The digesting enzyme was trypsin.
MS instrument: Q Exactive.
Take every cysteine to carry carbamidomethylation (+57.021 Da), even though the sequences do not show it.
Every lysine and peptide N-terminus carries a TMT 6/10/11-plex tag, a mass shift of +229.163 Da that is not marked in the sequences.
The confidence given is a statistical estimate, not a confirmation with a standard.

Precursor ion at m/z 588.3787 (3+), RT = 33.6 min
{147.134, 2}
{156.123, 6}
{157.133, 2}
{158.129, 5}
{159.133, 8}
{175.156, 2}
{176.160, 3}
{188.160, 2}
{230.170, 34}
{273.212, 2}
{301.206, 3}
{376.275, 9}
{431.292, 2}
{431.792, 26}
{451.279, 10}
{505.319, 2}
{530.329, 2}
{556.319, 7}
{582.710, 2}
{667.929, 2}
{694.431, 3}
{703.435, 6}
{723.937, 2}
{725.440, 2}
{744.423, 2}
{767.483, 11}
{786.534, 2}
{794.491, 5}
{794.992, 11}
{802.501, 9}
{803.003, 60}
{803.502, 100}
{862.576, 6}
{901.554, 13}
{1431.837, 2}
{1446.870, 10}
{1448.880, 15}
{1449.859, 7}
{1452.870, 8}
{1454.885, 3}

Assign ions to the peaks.
230.170 [whole tag], 273.212 [a1], 301.206 [b1], 376.275 [y1], 431.792 [y3(2+)], 451.279 [b4(2+)], 505.319 [y2], 582.710 [prec-NH3(3+)], 667.929 [y5(2+)], 694.431 [b6(2+)], 786.534 [b3], 862.576 [y3], 901.554 [b4]

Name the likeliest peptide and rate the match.
AQKDKEK
Match confidence: 0.99

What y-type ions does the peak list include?
y1, y2, y3 and y5.

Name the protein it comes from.
Peptidyl-prolyl cis-trans isomerase D (Ppid, Q9CR16), residues 356 to 362.

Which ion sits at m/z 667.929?
What appears at m/z 667.929 is y5(2+), namely the last 5 residues (KDKEK), charge 2+.

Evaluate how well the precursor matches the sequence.
Against the calculated m/z of 588.3781, the error is +1.1 ppm.